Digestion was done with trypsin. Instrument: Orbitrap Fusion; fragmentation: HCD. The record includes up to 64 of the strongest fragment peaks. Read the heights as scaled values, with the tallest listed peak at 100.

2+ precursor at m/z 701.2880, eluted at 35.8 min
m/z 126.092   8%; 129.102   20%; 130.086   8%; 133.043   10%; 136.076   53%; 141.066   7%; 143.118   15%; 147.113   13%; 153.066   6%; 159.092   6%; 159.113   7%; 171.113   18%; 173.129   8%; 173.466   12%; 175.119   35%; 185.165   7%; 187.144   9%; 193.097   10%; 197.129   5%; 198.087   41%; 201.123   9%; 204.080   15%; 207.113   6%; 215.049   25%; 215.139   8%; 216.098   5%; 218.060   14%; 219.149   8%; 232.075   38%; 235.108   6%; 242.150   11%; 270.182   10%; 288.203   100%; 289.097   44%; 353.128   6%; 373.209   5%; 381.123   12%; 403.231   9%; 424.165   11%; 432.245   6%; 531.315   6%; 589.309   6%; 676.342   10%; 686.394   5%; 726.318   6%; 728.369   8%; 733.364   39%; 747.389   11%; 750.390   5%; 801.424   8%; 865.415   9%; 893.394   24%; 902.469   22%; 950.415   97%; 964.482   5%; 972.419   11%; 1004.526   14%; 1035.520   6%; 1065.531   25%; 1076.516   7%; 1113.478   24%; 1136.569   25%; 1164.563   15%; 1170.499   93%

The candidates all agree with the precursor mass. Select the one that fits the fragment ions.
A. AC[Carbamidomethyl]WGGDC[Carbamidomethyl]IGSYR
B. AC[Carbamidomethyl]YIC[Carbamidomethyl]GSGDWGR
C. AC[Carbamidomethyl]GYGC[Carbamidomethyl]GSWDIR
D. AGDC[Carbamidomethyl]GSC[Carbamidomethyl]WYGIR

The answer is C.

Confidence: confident
Fragment annotation: 133.043 is imm(C(cam)) | 136.076 is imm(Y) | 159.092 is imm(W) | 175.119 is y1 | 204.080 is a2 | 218.060 is int(C[Carbamidomethyl]G) | 232.075 is b2 | 288.203 is y2 | 289.097 is b3 | 381.123 is int(C[Carbamidomethyl]GY) | 403.231 is y3 | 589.309 is y4 | 676.342 is y5 | 733.364 is y6 | 893.394 is y7 | 950.415 is y8 | 1113.478 is y9 | 1170.499 is y10